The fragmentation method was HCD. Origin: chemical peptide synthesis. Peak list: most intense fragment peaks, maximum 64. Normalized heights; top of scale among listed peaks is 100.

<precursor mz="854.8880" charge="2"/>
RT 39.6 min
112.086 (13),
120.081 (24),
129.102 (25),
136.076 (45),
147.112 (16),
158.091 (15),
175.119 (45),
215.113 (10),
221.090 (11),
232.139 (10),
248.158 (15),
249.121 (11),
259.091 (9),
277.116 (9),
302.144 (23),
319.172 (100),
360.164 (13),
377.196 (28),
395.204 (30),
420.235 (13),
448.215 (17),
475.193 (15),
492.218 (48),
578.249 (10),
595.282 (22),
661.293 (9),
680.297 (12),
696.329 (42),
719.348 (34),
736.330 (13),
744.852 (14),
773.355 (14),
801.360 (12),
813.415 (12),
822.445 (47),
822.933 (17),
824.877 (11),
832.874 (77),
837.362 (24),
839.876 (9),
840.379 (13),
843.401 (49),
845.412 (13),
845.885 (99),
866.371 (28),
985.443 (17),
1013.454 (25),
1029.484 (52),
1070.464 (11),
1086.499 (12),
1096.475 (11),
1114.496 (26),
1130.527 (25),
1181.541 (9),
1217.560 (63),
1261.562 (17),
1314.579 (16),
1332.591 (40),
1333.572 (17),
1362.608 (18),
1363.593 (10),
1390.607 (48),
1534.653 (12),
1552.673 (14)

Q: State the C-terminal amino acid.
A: R, arginine.

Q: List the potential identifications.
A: YGRDSTWFTFESGR
Estimated confidence: firm, 99%

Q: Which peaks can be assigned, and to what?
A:
mz,ion
112.086,imm. R-NH3
120.081,imm. F
136.076,imm. Y
158.091,y1-NH3
175.119,y1
215.113,y2-NH3
221.090,b2
232.139,y2
249.121,internal FT
277.116,internal FE
302.144,y3-NH3
319.172,y3
360.164,b3-NH3
377.196,b3
448.215,y4
475.193,b4-NH3
492.218,b4
578.249,y5-NH3
595.282,y5
680.297,b6
696.329,y6
736.330,y12-NH3++
744.852,y12++
773.355,y13++
843.401,y7
845.885,prec-H2O++
866.371,b7
1013.454,b8
1029.484,y8
1086.499,a9
1096.475,b9-H2O
1114.496,b9
1130.527,y9
1217.560,y10
1261.562,b10
1314.579,y11-H2O
1332.591,y11
1362.608,a11
1390.607,b11
1534.653,b13

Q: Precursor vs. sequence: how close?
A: A theoretical m/z of 854.8893 puts the error at -1.6 ppm.

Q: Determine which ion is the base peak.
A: m/z 319.172 corresponds to y3, i.e. the last 3 residues (SGR), charge 1+.